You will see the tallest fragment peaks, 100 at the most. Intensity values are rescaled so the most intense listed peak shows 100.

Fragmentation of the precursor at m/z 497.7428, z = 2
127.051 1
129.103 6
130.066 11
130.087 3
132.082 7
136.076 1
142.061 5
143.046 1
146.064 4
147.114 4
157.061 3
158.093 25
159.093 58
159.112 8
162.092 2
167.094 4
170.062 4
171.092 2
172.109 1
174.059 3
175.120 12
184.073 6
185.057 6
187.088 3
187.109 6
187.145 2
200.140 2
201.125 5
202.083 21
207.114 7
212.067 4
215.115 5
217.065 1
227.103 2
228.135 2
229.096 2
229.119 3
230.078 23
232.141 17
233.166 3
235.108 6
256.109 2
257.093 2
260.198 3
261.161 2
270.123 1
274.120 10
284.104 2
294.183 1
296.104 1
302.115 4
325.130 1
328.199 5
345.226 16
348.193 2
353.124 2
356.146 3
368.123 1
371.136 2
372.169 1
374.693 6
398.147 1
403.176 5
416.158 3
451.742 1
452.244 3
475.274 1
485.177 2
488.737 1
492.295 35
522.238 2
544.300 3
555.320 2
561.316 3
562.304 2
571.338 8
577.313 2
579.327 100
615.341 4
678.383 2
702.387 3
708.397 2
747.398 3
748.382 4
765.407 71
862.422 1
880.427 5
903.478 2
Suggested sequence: [+57.0215]-GDWSFLGR, probability 85%
Modified residues: carbamidomethylation on the N-terminus
Formula: C45H63N13O13
Precursor error: +4.2 ppm
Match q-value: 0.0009
Protein: Gap junction alpha-3 protein (GJA3, Q9Y6H8)
Observed mass: 993.471 Da
Order not shown by the fragments: none
Ion assignments: y1-17 158.093 | imm(W) 159.093 | y1 175.120 | a2 202.083 | int SF-28 207.114 | b2-18 212.067 | y2-17 215.115 | b2 230.078 | y2 232.141 | int FL-28 233.166 | int SF 235.108 | int WS-18 256.109 | int FL 261.161 | int WS 274.120 | int DW 302.115 | y3-17 328.199 | y3 345.226 | int SFL 348.193 | y6-17^2 374.693 | b3-18 398.147 | b3 416.158 | y4-17 475.274 | b4-18 485.177 | parent-18^2 488.737 | y4 492.295 | y5-18 561.316 | y5-17 562.304 | y5 579.327 | y6-18 747.398 | y6-17 748.382 | y6 765.407 | y7-18 862.422 | y7 880.427

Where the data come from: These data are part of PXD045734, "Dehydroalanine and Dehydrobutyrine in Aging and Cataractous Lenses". The analysed material came from Homo sapiens. Recorded for this sample: material: lens fiber cells; extract: urea-insoluble fraction; lens region: outer nucleus. Cleavage enzyme: trypsin. Spectra were acquired by HCD fragmentation; the instrument was Q Exactive.